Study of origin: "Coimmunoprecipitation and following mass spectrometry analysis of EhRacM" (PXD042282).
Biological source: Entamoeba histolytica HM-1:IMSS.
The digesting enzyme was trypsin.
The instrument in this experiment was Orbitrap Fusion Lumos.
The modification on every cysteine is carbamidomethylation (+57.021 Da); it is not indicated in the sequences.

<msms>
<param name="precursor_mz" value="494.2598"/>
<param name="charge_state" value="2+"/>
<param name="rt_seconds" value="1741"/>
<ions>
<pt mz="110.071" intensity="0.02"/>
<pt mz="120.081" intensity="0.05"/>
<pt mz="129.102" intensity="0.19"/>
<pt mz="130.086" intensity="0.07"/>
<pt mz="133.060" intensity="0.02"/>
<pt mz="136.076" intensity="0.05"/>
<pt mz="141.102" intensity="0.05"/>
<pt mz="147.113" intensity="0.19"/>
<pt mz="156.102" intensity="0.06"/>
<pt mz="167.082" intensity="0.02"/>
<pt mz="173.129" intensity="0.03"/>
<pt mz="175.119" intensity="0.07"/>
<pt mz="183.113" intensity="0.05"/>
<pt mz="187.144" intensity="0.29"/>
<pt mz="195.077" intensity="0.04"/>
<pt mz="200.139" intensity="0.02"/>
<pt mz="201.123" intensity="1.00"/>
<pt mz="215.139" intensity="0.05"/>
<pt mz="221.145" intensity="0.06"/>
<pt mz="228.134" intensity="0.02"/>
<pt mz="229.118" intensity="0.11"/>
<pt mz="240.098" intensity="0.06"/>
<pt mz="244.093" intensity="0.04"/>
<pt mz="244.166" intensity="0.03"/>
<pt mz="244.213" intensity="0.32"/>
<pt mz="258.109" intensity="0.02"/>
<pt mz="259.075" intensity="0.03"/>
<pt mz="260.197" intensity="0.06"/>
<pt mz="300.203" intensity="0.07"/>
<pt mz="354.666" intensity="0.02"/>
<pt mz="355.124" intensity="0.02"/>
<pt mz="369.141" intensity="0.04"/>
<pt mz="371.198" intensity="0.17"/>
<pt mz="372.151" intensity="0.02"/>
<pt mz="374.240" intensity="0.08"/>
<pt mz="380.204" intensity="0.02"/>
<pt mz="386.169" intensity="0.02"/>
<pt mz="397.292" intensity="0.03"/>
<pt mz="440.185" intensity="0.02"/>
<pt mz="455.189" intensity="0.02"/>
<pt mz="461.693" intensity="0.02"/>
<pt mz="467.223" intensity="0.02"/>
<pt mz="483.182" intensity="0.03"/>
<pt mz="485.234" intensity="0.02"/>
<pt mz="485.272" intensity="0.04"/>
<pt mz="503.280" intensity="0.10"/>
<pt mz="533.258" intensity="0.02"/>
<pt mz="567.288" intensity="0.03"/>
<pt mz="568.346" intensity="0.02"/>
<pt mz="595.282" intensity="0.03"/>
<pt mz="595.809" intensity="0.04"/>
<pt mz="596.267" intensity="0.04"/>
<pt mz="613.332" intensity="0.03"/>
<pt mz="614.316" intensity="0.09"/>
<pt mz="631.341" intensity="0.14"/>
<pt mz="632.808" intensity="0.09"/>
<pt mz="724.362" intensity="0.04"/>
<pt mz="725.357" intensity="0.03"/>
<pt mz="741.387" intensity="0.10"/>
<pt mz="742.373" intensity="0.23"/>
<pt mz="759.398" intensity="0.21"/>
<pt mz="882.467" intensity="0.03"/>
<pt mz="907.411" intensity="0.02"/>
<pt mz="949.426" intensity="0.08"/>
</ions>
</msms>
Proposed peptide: DIQQENIK (prob. 0.99)
Modifications: none
Calculated mass: 986.5033 Da
Mass error: +1.8 ppm
Bond coverage: 6 of 7
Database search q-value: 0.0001
Protein match: Rhodanese domain-containing protein (EHI_177300, C4LY34)
Residues: 467-474
Protein's organism: Entamoeba histolytica
Precursor neutral mass: 986.505 Da
Residues the ladder does not order: D1-I2
Peak assignments: 147.113 = y1, 260.197 = y2, 374.240 = y3, 503.280 = y4, 631.341 = y5, 759.398 = y6, 380.204 = y6²⁺, 229.118 = b2, 485.234 = b4, 129.102 = y1-H2O, 130.086 = y1-NH3, 485.272 = y4-H2O, 613.332 = y5-H2O, 614.316 = y5-NH3, 741.387 = y6-H2O, 742.373 = y6-NH3, 371.198 = y6-H2O²⁺, 467.223 = b4-H2O, 596.267 = b5-H2O, 201.123 = a2, 200.139 = internal NI-CO, 228.134 = internal NI, 240.098 = internal QE-H2O, 244.093 = internal EN, 258.109 = internal QE, 372.151 = internal QEN, 386.169 = internal QQE